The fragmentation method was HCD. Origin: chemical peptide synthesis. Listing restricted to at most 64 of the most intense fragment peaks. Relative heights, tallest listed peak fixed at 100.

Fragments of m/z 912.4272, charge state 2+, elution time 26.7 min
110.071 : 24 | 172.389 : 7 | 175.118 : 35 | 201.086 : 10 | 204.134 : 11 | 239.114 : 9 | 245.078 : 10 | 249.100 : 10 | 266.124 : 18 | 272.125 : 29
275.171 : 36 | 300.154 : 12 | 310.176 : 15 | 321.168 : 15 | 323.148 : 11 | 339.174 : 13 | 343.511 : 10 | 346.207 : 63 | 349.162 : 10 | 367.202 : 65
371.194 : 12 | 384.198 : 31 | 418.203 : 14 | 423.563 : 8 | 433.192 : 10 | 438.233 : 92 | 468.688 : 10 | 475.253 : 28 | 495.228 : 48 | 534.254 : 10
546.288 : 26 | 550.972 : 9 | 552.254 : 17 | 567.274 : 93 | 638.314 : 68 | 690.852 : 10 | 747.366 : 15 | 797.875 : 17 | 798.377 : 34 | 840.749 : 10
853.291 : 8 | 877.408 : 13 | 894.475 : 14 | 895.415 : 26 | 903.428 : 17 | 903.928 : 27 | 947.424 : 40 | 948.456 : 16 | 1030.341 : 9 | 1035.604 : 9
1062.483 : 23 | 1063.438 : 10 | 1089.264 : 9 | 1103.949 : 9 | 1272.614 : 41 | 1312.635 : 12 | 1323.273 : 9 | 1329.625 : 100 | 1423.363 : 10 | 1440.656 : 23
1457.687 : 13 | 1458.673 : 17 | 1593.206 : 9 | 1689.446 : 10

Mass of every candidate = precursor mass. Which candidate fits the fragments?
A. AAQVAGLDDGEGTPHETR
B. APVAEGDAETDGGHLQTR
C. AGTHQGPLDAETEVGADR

C
Matched b and y ions per candidate: 1 for A, 1 for B and 13 for C.

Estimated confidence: very strong, 99%
Peak assignments: y13+ at 1329.625, b5+ at 495.228, y12+ at 1272.614, y9+ at 947.424, y1+ at 175.118, prec-NH3++ at 903.928, imm(H) at 110.071, y10+ at 1062.483, y14-NH3+ at 1440.656, b6+ at 552.254, y15++ at 797.875, prec-H2O++ at 903.428, b10+ at 948.456, y7+ at 747.366, y4+ at 418.203, y14+ at 1457.687, b9+ at 877.408, internal-LDA at 300.154, internal-HQG at 323.148, b4-H2O+ at 349.162